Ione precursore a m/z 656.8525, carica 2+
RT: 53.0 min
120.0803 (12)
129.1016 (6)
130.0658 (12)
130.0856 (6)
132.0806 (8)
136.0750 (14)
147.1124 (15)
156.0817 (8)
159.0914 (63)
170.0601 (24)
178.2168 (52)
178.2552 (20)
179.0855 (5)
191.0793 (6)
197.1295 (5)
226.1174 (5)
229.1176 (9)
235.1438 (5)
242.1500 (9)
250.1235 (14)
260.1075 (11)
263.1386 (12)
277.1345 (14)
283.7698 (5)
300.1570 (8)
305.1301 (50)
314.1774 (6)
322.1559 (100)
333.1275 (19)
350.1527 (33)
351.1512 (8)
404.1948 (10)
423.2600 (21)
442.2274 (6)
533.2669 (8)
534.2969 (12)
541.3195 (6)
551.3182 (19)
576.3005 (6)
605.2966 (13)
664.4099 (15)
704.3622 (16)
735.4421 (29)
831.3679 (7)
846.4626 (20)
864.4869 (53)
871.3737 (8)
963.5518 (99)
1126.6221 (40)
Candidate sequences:
  WYVEALQYIK (99%)
PTMs: none
Precursor error: +3.1 ppm
Termini: one end was not made by the enzyme
Fragment ions: y1-H2O (129.1016); y1-NH3 (130.0856); Y immonium (136.0750); y1 (147.1124); W immonium (159.0914); int(VE) (229.1176); int(YV-CO) (235.1438); int(LQ) (242.1500); int(YV) (263.1386); int(VEA) (300.1570); a2 (322.1559); b2 (350.1527); y3 (423.2600); int(EALQ) (442.2274); y4-NH3 (534.2969); y4 (551.3182); y5 (664.4099); y6 (735.4421); y7-H2O (846.4626); y7 (864.4869); y8 (963.5518); y9 (1126.6221)

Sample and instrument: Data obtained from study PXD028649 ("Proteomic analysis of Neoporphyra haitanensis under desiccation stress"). Sample: Pyropia haitanensis. Sample conditions: material: thalli; treatment: hydrated (control). The sample was digested using trypsin. Mass spectrometer: Orbitrap Fusion Lumos. Fragmentation method: HCD.